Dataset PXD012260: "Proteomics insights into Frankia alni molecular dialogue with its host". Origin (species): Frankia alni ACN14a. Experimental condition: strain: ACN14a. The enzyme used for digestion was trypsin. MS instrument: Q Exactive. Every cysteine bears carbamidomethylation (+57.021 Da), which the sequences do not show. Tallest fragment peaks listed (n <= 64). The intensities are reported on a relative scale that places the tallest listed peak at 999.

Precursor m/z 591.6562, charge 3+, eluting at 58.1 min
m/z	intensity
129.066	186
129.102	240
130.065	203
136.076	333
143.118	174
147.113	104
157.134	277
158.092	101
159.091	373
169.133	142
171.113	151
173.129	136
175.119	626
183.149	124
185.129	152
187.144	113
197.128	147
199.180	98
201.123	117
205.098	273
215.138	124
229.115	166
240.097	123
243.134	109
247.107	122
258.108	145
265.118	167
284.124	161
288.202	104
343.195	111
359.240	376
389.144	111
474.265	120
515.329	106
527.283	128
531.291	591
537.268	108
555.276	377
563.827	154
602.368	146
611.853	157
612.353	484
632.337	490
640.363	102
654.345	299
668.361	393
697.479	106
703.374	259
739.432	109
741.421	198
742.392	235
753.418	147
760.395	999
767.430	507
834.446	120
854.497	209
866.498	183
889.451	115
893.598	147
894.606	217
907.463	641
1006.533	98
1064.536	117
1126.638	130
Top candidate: LPDASALVVFGATGDLAR
Match confidence: confident, 98%
Alternatives: -
Calculated monoisotopic mass: 1771.9468 Da | Error: -0.0 ppm | Matched intensity: 54% | Protein: Glucose-6-phosphate 1-dehydrogenase (zwf, Q0RH17) | Taxon: Frankia alni | Measured neutral mass: 1771.947 Da | Order taken from the database: L1-A6, L16-A17
Interpreted peaks:
129.066	186	internal GA
129.102	240	unknown
130.065	203	unknown
136.076	333	unknown
143.118	174	unknown
147.113	104	unknown
157.134	277	internal AL-CO
158.092	101	y1-NH3
159.091	373	unknown
169.133	142	unknown
171.113	151	unknown
173.129	136	unknown
175.119	626	y1
183.149	124	a2
185.129	152	internal AL
187.144	113	unknown
197.128	147	unknown
199.180	98	unknown
201.123	117	unknown
205.098	273	internal FG
215.138	124	unknown
229.115	166	unknown
240.097	123	unknown
243.134	109	unknown
247.107	122	unknown
258.108	145	unknown
265.118	167	unknown
284.124	161	internal PDA
288.202	104	unknown
343.195	111	internal ASAL
359.240	376	y3
389.144	111	unknown
474.265	120	y4
515.329	106	unknown
527.283	128	a6
531.291	591	y5
537.268	108	b6-H2O
555.276	377	b6
563.827	154	unknown
602.368	146	unknown
611.853	157	unknown
612.353	484	unknown
632.337	490	y6
640.363	102	a7
654.345	299	unknown
668.361	393	b7
697.479	106	unknown
703.374	259	y7
739.432	109	a8
741.421	198	unknown
742.392	235	unknown
753.418	147	unknown
760.395	999	y8
767.430	507	b8
834.446	120	unknown
854.497	209	unknown
866.498	183	b9
889.451	115	y9-H2O
893.598	147	unknown
894.606	217	unknown
907.463	641	y9
1006.533	98	y10
1064.536	117	unknown
1126.638	130	unknown